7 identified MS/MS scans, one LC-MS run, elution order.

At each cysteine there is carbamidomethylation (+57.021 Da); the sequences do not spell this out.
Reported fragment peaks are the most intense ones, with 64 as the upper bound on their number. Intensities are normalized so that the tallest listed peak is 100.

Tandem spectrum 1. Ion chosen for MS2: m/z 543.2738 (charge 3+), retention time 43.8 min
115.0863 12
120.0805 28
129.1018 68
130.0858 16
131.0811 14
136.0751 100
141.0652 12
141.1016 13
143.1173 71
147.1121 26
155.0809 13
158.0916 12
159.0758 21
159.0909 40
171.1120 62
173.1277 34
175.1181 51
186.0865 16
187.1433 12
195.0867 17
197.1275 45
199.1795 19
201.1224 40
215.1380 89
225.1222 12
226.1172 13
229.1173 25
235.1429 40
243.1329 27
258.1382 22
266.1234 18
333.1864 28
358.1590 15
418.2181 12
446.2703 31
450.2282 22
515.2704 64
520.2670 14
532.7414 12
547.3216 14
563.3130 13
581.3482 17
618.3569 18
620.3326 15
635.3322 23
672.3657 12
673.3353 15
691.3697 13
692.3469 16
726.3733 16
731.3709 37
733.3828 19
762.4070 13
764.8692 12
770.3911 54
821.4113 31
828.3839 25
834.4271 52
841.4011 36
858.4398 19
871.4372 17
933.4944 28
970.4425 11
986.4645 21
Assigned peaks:
143.1173 a2
158.0916 y1-NH3
159.0909 imm(W)
171.1120 b2
175.1181 y1
258.1382 y4++
418.2181 y3
515.2704 y4
673.3353 y6
764.8692 y14++
770.3911 y7
871.4372 y8
986.4645 y9
Ranking:
1. VAVEDKDTPGTPGWR | 0.99
Bond coverage: 9 of 14
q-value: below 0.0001

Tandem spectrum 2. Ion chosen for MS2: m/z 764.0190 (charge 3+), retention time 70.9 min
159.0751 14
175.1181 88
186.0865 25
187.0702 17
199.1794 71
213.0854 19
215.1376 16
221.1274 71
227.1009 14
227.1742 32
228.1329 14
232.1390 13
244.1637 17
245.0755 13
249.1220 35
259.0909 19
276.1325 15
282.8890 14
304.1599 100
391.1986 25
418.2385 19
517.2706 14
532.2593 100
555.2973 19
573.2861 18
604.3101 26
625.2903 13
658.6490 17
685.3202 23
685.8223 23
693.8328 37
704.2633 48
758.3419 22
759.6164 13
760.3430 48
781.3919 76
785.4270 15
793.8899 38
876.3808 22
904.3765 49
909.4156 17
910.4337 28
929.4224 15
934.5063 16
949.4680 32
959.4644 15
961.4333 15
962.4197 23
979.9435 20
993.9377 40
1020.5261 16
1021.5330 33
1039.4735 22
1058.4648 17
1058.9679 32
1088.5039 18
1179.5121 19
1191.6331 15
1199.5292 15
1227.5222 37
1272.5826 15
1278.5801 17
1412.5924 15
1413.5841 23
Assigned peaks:
175.1181 y1
304.1599 y2
532.2593 y8++
685.3202 y11-NH3++
685.8223 y11-NH3++ isotope
693.8328 y11++
704.2633 b6
758.3419 precursor-NH3+++
760.3430 y6
793.8899 y13++
876.3808 a8
904.3765 b8
929.4224 b16++
993.9377 b17++
1058.4648 b18++
1058.9679 b18++ isotope
1199.5292 a11
1227.5222 b11
1272.5826 y10-NH3
Ranking:
1. MGERDDSLPPEFRPTEEER | 0.90
Bond coverage: 7 of 18
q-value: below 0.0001

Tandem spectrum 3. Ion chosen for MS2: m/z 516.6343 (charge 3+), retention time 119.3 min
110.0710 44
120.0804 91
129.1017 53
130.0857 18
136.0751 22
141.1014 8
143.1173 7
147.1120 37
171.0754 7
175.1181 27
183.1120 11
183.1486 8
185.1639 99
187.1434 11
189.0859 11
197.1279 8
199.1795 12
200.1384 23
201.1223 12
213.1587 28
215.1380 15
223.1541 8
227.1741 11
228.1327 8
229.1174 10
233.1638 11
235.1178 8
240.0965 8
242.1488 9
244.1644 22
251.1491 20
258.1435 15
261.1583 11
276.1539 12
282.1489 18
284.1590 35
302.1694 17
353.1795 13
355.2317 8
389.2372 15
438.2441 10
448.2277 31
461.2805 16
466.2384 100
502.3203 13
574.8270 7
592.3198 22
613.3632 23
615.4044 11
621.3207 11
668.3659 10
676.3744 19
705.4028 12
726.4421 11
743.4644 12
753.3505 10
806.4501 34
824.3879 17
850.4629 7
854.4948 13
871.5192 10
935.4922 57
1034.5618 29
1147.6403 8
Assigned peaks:
175.1181 y1
185.1639 a2
213.1587 b2
284.1590 STL-H2O internal
302.1694 STL internal
461.2805 y4
592.3198 y5
668.3659 y12++
705.4028 y6
806.4501 y7
935.4922 y8
1034.5618 y9
1147.6403 y10
Ranking:
1. LVSTLVETLMTGKR | 0.99
Bond coverage: 9 of 13
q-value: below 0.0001
Further peaks fit a co-eluting peptide: HLGSAPLQQLLLEK, 3+, precursor 516.30. Ions: y1 147.1120, b2 251.1491, y2 276.1539, y3 389.2372, b5 466.2384, y4 502.3203, y5 615.4044, b7 676.3744, y6 743.4644, y7 871.5192

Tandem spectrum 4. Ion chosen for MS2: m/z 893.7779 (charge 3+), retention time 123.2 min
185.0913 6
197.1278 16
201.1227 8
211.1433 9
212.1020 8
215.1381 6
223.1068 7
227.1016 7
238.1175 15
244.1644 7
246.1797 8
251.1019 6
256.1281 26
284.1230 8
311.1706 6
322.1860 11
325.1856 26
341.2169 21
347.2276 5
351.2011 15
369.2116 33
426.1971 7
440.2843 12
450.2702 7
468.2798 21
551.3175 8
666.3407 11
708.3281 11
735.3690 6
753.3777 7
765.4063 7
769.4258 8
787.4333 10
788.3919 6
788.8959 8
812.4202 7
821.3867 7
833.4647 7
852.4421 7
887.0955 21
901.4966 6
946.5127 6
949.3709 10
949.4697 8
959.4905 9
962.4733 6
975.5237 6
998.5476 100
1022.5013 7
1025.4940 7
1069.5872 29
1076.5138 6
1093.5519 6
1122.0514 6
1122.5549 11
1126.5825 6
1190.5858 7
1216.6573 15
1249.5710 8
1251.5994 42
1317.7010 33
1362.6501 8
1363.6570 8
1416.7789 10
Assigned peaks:
322.1860 y2
708.3281 y6
821.3867 b14-H2O++
949.4697 y8
959.4905 y17++
962.4733 b8
1076.5138 b9
1122.0514 b20++
1122.5549 b20++ isotope
1249.5710 y11
1362.6501 y12
1363.6570 y12 isotope
Ranking:
1. RFSENQSLNLQIDNAQLAAEDFR | 0.90
Bond coverage: 9 of 22
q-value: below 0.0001
Further peaks fit a co-eluting peptide: TERPVNSAAISPIMDHVVMGGGQEAMEVTTTSTR, 4+, precursor 893.93. Ions: y6 666.3407, y7 765.4063, y9 1025.4940, b11 1126.5825

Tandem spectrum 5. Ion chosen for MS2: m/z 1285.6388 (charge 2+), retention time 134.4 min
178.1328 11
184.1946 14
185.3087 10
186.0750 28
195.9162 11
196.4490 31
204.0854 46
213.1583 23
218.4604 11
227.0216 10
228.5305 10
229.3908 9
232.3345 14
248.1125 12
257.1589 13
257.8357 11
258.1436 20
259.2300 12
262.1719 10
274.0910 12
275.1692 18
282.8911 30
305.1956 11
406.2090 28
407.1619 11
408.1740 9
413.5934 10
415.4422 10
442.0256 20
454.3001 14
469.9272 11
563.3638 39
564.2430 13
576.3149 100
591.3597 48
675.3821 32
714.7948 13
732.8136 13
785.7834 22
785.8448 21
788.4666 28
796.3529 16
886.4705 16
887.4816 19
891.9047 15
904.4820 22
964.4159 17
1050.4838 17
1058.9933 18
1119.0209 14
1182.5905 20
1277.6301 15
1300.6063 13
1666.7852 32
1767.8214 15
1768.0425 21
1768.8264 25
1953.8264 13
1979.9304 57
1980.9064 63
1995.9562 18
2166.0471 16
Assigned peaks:
213.1583 b2
257.1589 y2-H2O
258.1436 y2-NH3
275.1692 y2
406.2090 y3
454.3001 b4
563.3638 a5
576.3149 y5
591.3597 b5
675.3821 y6
788.4666 y7
886.4705 b8-H2O
891.9047 b16++
904.4820 b8
1050.4838 y19-NH3++
1058.9933 y19++
1182.5905 y10
1666.7852 y15
1767.8214 y16
1768.8264 y16 isotope
1979.9304 y18
Ranking:
1. LVLQHPDTPGQSDCSFLVGLMQK | 0.99
Bond coverage: 11 of 22
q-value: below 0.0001

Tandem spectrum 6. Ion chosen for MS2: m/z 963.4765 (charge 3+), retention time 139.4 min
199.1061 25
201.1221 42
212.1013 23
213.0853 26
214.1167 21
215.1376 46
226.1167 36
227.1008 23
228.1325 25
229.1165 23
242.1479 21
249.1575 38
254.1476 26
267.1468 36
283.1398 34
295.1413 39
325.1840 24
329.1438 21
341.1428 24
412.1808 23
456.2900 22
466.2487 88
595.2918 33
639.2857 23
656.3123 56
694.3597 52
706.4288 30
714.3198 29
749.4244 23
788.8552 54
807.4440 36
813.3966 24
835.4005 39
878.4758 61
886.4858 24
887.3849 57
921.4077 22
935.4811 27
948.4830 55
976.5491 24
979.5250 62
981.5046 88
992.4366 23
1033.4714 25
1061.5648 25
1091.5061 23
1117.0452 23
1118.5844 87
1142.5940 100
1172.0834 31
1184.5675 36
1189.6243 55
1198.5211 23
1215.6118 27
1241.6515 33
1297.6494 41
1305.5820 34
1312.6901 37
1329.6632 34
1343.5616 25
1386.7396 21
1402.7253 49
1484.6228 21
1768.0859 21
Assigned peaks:
283.1398 PAN internal
329.1438 SGSP internal
466.2487 y4
595.2918 y5
639.2857 b6-NH3
656.3123 b6
694.3597 y6
807.4440 y7
878.4758 y8
979.5250 y9
1117.0452 y21++
1142.5940 y10
1172.0834 y22-H2O++
1241.6515 y11
1312.6901 y12
Ranking:
1. WGVNAQPYSGSPANFAVYTAIVEPHGR | 0.90
Bond coverage: 10 of 26
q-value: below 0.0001

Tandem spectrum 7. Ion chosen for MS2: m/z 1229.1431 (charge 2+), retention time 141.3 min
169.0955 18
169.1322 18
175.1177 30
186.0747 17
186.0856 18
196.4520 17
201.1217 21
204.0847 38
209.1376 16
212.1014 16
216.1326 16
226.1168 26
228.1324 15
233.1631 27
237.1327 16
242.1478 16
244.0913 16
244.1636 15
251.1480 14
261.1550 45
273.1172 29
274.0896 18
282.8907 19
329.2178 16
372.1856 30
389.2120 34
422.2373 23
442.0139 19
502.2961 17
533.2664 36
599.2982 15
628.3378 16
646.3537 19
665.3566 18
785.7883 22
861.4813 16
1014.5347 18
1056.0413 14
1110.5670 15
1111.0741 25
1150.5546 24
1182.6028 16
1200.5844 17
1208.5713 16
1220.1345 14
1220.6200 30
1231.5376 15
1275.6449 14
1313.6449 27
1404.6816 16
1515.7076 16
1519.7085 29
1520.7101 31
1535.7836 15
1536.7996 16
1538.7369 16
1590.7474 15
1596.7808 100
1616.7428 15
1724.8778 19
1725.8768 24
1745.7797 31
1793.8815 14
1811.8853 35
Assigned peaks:
233.1631 a2
261.1550 b2
273.1172 SGQ internal
329.2178 LSK internal
372.1856 y3-NH3
389.2120 y3
502.2961 y4
533.2664 b5
628.3378 b6-H2O
646.3537 b6
665.3566 y5
861.4813 b8
1182.6028 y9
1220.1345 precursor-H2O++
1220.6200 precursor-NH3++
1275.6449 b12
1404.6816 b13-H2O
1535.7836 b14
1536.7996 b14 isotope
1596.7808 y13
1724.8778 y14
1725.8768 y14 isotope
1793.8815 y15-H2O
1811.8853 y15
Ranking:
1. FLSGQLSKPTTDFLQEYLQNK | 0.90
Bond coverage: 10 of 20
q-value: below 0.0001

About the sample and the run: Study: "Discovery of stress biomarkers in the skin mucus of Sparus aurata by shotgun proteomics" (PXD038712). The biological material was derived from Sparus aurata. Conditions of this sample: material: skin mucus; treatment: hypoxia. Proteolytic enzyme: trypsin. Mass spectrometer used: Q Exactive.